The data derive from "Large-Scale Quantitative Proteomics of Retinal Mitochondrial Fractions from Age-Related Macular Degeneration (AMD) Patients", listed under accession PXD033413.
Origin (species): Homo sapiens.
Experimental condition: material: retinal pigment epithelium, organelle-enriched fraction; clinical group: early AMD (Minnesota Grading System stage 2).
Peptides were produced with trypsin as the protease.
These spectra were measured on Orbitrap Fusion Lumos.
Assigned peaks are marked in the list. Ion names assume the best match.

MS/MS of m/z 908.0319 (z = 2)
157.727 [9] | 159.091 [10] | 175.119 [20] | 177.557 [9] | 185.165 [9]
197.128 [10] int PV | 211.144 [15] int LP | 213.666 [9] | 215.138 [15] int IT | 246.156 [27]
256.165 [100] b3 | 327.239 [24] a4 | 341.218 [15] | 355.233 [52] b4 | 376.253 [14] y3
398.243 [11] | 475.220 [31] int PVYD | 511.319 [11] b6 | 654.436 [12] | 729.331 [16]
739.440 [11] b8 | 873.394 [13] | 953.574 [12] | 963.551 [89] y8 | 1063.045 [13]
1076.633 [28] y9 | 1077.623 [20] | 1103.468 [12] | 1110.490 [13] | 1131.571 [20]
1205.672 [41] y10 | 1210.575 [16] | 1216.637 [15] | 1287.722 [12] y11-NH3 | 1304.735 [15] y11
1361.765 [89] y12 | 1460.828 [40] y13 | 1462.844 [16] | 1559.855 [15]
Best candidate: AAIVVGVELPVYDITKK, 99%
PTMs: none
Monoisotopic mass: 1814.0553 Da
Matched intensity: 66%
Bonds covered: 8 of 16
Residues the ladder does not order: A1-I3, P10-I14, T15-K17